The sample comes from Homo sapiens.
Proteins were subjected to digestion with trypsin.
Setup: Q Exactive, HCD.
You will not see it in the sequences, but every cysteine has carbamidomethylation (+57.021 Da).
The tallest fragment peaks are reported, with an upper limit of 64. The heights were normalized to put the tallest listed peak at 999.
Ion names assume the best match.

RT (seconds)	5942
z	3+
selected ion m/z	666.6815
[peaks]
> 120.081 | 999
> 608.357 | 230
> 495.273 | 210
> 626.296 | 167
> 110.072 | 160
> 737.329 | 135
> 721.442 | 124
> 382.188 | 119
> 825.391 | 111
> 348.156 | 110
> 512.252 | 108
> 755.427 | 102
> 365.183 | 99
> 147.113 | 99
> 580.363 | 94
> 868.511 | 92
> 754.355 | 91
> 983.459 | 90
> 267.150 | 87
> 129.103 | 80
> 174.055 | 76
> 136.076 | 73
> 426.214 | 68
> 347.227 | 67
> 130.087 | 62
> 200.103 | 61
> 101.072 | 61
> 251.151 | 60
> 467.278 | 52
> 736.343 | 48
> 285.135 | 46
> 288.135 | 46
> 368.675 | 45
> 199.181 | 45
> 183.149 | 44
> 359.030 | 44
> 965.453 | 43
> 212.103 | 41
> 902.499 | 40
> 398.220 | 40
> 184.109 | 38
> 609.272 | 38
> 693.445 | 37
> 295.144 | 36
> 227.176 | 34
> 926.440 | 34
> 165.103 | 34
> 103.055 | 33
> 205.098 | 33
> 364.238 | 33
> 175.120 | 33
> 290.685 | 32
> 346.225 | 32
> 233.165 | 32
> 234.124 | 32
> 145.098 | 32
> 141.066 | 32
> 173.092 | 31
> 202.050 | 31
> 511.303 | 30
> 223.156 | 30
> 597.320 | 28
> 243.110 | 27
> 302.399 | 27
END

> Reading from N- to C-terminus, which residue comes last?
K, that is, lysine.

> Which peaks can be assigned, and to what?
147.113  y1 +K
365.183  y2 +W[+31.9898]
512.252  y3 +F
626.296  y4 +N
754.355  y5 +Q
825.391  y6 +A
926.440  y7 +T
983.459  y8 +G
495.273  b4
608.357  b5 +L
721.442  b6 +I
868.511  b7 +F
129.103  y1-H2O
130.087  y1-NH3
348.156  y2-NH3
609.272  y4-NH3
737.329  y5-NH3
965.453  y8-H2O
183.149  a2
467.278  a4
580.363  a5
693.445  a6
145.098  internal-TA-CO
173.092  internal-TA
199.181  internal-LI-CO
200.103  internal-AQ
205.098  internal-FG
223.156  internal-HL-CO
227.176  internal-LI
243.110  internal-QN
251.151  internal-HL
267.150  internal-FF-CO
285.135  internal-FH
295.144  internal-FF
364.238  internal-HLI
382.188  internal-PFH
398.220  internal-FHL
511.303  internal-FHLI
755.427  internal-PFHLIF
101.072  Q immonium
110.072  H immonium
120.081  F immonium

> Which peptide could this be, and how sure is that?
1. LPFHLIFFGTAQNFW[+31.9898]K: 0.90

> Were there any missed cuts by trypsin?
No.

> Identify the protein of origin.
Kinetochore-associated protein 1 (KNTC1, P50748), residues 1591 to 1606.

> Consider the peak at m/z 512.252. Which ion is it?
That peak, m/z 512.252, is y3: the last 3 residues (FWK), charge 1+.

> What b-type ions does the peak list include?
b4, b5, b6 and b7.